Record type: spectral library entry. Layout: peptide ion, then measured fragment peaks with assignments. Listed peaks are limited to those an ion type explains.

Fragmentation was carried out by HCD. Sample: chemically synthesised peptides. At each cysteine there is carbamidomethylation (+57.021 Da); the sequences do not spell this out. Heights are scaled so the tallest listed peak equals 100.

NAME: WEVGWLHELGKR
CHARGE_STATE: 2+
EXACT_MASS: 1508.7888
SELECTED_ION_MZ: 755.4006
#mz  abundance %  Ion
1335.71  14  b11
1194.68  12  y10
1150.58  6  b9
1095.61  25  y9
1038.60  6  y8
1037.50  7  b8
908.46  8  b7
852.51  27  y7
771.39  10  b6
746.89  100  p-NH3^2+
746.39  50  p-H2O^2+
743.39  4  a6
739.42  31  y6
662.37  14  y11^2+
658.30  9  b5
602.37  9  y5
597.84  99  y10^2+
548.31  20  y9^2+
473.32  12  y4
472.22  4  b4
415.20  10  b3
360.24  8  y3
316.13  27  b2
175.12  24  y1
P(correct): 99%

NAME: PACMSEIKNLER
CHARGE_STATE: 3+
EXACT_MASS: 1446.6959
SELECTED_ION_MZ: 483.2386
#mz  abundance %  Ion
1119.58  2  y9
988.54  5  y8
901.51  3  y7
789.33  8  b7
772.47  5  y6
676.24  20  b6
675.83  100  y11^2+
667.32  3  y11-NH3^2+
659.38  18  y5
658.23  9  b6-H2O
640.31  88  y10^2+
631.80  6  y10-NH3^2+
631.30  3  y10-H2O^2+
560.29  15  y9^2+
547.20  3  b5
531.29  43  y4
529.19  2  b5-H2O
516.24  3  b9^2+
508.15  2  int CMSE
494.77  9  y8^2+
477.56  15  p-NH3^3+
477.23  6  p-H2O^3+
460.17  4  b4
451.26  2  y7^2+
417.24  6  y3
386.74  35  y6^2+
330.19  9  y5^2+
329.13  9  b3
321.68  2  y5-NH3^2+
304.16  3  y2
301.13  2  a3
292.08  2  int CM
264.08  2  int CM-CO
242.19  2  int IK
232.07  3  int AC
175.12  9  y1
169.10  17  b2
141.10  17  a2
P(correct): 99%

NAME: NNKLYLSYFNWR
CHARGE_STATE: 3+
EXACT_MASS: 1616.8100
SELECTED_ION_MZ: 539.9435
#mz  abundance %  Ion
996.51  7  b8
985.49  4  y7
978.51  3  b8-H2O
872.40  49  y6
854.39  4  y6-H2O
833.45  17  b7
815.44  10  b7-H2O
785.37  42  y5
752.39  3  y11^2+
746.42  17  b6
729.39  4  b6-NH3
695.37  6  y10^2+
633.33  37  b5
622.31  100  y4
616.31  6  b5-NH3
605.28  2  y4-NH3
534.27  11  p-NH3^3+
533.94  9  p-H2O^3+
493.25  3  y7^2+
489.76  2  b8-H2O^2+
475.24  45  y3
470.27  10  b4
458.21  2  y3-NH3
453.24  3  b4-NH3
452.26  2  b4-H2O
436.71  4  y6^2+
417.23  4  b7^2+
408.72  3  b7-NH3^2+
408.22  5  b7-H2O^2+
393.19  15  y5^2+
373.71  4  b6^2+
361.20  9  y2
357.19  3  b3
340.16  3  b3-NH3
317.17  2  b5^2+
311.66  11  y4^2+
303.15  2  y4-NH3^2+
277.15  3  int LY
251.10  7  int SY
249.16  2  int LY-CO
229.09  3  b2
223.11  13  int SY-CO
175.12  3  y1
136.08  48  imm(Y)
120.08  14  imm(F)
P(correct): 99%

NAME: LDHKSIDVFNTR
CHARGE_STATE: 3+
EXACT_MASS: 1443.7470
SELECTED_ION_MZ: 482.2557
#mz  abundance %  Ion
951.49  4  y8
908.49  7  b8
809.42  10  b7
791.41  3  b7-H2O
751.37  19  y6
694.39  5  b6
676.38  4  b6-H2O
666.34  37  y11^2+
657.83  9  y11-NH3^2+
657.33  4  y11-H2O^2+
636.35  32  y5
608.83  56  y10^2+
585.81  3  b10^2+ isotope
585.30  2  b10^2+
581.31  6  b5
540.30  11  y9^2+
537.28  87  y4
528.28  16  b9^2+
494.27  3  b4
476.25  100  y8^2+
454.75  52  b8^2+
445.74  7  b8-H2O^2+
444.56  14  y11^3+
405.21  47  b7^2+
396.21  10  b7-H2O^2+
390.21  37  y3
376.19  2  y6^2+
366.18  4  b3
347.70  16  b6^2+
338.69  3  b6-H2O^2+
318.68  8  y5^2+
276.17  4  y2
269.14  13  y4^2+
229.12  13  b2
215.10  3  int DV
201.12  8  a2
187.11  4  int DV-CO
120.08  5  imm(F)
P(correct): 99%